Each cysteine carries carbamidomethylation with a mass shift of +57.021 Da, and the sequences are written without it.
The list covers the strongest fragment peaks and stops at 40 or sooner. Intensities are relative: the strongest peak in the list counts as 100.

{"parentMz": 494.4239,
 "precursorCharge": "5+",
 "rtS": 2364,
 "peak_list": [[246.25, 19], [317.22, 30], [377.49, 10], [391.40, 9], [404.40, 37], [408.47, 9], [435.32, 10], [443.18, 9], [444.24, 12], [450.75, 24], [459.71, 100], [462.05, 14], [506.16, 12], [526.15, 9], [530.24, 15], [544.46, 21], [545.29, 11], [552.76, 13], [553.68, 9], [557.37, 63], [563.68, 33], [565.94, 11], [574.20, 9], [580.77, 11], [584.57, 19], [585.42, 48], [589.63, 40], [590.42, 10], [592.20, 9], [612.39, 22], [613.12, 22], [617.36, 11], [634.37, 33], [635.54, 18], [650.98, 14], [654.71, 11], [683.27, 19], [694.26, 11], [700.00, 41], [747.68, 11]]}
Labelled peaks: {"y(2)": 246.25, "y(3)": 317.22, "y(4)": 404.40, "y(11)++": 654.71, "y(12)++": 747.68, "y(14)+++": 563.68, "y(17)+++": 700.00, "b(5)": 634.37, "b(6)++": 391.40}
Sequences that fit:
- NEKFDFGHWGHCREYTSAAR (99%)
Molecular formula: C108H150N34O32S; Precursor error: -1.8 ppm; Bond coverage: 8 of 19; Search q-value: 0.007; Order not shown by the fragments: N1-K3, F4-D5, G7-H8, G10-T16, A19-R20

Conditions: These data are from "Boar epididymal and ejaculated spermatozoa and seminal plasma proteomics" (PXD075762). Organism of origin: Sus scrofa domesticus. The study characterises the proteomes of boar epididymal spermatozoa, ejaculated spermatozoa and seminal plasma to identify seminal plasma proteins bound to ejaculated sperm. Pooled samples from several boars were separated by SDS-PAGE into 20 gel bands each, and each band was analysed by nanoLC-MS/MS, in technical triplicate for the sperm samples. Proteins were cut into peptides with trypsin. Acquisition: CID on LTQ Orbitrap Velos. The fragment scans are low resolution (about ±0.5 m/z).